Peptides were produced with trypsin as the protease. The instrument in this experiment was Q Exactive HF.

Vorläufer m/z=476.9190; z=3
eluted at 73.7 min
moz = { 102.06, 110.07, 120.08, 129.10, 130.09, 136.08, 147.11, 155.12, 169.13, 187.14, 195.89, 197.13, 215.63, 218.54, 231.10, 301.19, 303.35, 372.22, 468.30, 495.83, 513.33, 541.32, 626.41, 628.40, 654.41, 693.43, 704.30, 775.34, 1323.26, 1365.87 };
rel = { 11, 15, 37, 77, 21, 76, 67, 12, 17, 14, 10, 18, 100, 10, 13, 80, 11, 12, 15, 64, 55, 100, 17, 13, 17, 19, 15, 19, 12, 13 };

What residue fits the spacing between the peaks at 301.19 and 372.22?
Subtraction gives 71.03, which matches the residue mass of alanine (A) (71.04).

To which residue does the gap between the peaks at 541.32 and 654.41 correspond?
The difference is 113.09, which corresponds to leucine or isoleucine (L/I), residue mass 113.08.

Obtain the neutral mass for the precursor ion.
Using (m/z − 1.00728) × 3, the mass is 1427.735 Da.

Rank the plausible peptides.
RVWVIAGC(cam)DAPGK
Confidence: 99%
Other contenders: n/a

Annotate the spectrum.
120.08: b2-17^2+, 129.10: y1-18, 130.09: y1-17, 147.11: y1, 301.19: y3, 372.22: y4, 513.33: a4, 541.32: b4, 626.41: a5, 654.41: b5, 704.30: y7, 775.34: y8

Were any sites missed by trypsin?
Yes, 1; the enzyme did not cut after R1.